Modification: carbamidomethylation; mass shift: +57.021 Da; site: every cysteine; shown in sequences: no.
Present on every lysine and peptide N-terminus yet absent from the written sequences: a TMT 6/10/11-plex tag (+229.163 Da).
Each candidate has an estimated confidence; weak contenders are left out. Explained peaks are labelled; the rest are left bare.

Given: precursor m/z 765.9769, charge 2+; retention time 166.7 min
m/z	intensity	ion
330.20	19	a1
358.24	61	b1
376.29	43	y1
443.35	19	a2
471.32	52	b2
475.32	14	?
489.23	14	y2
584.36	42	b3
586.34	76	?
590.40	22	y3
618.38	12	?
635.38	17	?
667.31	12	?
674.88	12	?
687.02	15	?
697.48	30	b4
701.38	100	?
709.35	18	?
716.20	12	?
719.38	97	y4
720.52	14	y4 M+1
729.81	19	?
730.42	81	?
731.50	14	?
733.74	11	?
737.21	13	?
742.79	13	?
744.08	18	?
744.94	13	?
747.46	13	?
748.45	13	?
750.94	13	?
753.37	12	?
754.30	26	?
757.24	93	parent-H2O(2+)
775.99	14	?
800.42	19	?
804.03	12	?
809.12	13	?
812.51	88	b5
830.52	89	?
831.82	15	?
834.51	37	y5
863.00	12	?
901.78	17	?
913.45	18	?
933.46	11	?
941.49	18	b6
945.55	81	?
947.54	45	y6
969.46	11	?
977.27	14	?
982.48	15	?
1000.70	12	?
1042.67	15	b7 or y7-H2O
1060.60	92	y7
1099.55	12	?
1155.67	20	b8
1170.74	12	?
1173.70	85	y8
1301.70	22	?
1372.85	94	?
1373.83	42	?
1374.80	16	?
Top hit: QILLDETLK
Posterior probability: 0.99
Intensity explained: 45%
Cleavages seen: 8 of 8
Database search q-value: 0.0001
Order not shown by the fragments: none

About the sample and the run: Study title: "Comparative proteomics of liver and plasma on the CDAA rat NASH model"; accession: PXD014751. Sample organism: Rattus norvegicus. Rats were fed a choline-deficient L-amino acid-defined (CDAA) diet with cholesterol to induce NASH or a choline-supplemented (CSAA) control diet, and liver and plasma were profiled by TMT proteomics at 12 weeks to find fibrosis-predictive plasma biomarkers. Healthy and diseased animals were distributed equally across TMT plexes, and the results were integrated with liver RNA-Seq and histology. The sample: strain: Han Wistar (RjHan:WI); time: 12 weeks on diet; diet: CDAA and CSAA animals mixed in one TMT plex. The digestion used trypsin. Fragment spectra were generated by CID and measured on Orbitrap Fusion Lumos. Fragments were measured at unit resolution, so match them within 0.5 m/z.